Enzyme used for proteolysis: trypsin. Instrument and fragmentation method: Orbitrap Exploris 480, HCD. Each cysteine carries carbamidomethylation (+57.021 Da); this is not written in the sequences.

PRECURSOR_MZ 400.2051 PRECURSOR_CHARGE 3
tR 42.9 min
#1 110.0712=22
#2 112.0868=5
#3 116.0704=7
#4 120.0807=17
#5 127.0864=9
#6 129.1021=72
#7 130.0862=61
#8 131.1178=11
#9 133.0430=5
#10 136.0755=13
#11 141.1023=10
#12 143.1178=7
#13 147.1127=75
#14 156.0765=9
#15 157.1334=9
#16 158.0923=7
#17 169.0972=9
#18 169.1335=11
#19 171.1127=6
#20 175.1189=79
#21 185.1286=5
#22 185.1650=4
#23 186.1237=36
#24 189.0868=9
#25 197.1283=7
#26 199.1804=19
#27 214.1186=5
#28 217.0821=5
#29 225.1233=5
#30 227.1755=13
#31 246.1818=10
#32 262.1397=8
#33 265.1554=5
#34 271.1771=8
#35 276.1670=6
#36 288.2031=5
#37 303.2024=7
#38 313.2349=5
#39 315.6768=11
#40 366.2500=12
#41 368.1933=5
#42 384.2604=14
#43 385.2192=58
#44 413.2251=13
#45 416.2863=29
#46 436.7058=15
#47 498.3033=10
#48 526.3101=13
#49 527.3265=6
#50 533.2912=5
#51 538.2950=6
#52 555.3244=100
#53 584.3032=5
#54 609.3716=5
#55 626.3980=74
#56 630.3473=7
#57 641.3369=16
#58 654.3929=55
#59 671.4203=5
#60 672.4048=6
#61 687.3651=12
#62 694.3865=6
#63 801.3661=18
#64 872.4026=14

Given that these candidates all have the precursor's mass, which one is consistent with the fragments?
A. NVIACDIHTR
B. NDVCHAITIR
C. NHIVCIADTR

A. Count of matched b and y ions: 9 for A, 2 for B and 2 for C.

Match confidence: confident
Peak annotations: H immonium (110.07) | R-NH3 immonium (112.09) | C(cam) immonium (133.04) | y1-NH3 (158.09) | y1 (175.12) | a2 (186.12) | b2 (214.12) | y2 (276.17) | y3 (413.23) | y7++ (436.71) | y4 (526.31) | y5 (641.34) | y6 (801.37) | y7 (872.40)